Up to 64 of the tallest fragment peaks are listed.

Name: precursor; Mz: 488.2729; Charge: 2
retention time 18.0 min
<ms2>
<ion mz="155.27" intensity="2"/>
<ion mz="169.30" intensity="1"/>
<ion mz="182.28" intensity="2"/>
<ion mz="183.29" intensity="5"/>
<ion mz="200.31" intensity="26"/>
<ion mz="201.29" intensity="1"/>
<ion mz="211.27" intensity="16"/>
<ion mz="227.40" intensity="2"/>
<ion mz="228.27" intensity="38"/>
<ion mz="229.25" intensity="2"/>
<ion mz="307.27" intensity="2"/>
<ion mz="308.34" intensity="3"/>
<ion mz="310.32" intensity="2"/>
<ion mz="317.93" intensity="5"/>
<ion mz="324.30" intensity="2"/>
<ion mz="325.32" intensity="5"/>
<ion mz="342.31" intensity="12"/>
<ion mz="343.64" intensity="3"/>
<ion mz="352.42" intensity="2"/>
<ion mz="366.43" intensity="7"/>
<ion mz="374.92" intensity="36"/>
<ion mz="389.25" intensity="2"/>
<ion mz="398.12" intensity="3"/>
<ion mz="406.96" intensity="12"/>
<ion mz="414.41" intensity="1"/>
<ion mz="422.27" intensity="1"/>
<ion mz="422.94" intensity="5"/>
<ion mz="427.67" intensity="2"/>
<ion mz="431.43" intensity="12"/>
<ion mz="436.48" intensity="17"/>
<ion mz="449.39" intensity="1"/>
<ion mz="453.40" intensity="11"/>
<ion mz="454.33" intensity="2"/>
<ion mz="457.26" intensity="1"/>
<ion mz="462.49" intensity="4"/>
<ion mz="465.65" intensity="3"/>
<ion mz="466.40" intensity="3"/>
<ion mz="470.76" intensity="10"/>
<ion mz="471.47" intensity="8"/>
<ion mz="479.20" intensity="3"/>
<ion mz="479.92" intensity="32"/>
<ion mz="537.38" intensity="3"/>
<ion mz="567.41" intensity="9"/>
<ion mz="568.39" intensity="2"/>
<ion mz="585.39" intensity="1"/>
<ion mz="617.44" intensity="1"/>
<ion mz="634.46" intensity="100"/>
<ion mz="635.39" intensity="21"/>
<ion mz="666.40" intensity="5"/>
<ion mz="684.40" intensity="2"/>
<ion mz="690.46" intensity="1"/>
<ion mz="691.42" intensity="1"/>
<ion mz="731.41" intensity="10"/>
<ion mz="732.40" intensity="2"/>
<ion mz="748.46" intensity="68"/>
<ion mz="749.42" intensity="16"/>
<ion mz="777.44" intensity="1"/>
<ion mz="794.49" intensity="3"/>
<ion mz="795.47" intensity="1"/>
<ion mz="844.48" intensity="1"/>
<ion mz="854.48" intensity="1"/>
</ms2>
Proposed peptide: NLNPARKY, probability 0.99
Mods: none
Chemical formula: C43H70N14O12
Calculated mass: 974.5298 Da
Precursor mass error: +1.5 ppm
Explained intensity: 70%
Observed mass: 974.531 Da
Residues the ladder does not order: none
Annotation:
- 634.46: y(5)+
- 748.46: y(6)+
- 228.27: b(2)+
- 374.92: y(6)++
- 200.31: a(2)+
- 635.39: y(5)+ isotope
- 211.27: b(2)-NH3+
- 749.42: y(6)+ isotope
- 342.31: b(3)+
- 431.43: y(7)++
- 731.41: y(6)-NH3+
- 317.93: y(5)++
- 325.32: b(3)-NH3+
- 666.40: b(6)+
- 794.49: b(7)+
- 537.38: y(4)+
- 466.40: y(3)+
- 310.32: y(2)+
- 324.30: b(3)-H2O+
- 182.28: y(1)+
- 732.40: y(6)-NH3+ isotope
- 795.47: b(7)+ isotope

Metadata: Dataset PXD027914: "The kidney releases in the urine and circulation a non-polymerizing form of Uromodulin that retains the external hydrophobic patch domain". The sample under study is from Homo sapiens. Recorded for this sample: method: Orbitrap Fusion Lumos, chymotrypsin digest, CID. enzyme=chymotrypsin. The method of fragmentation was CID. The fragment scans are low resolution (about ±0.5 m/z).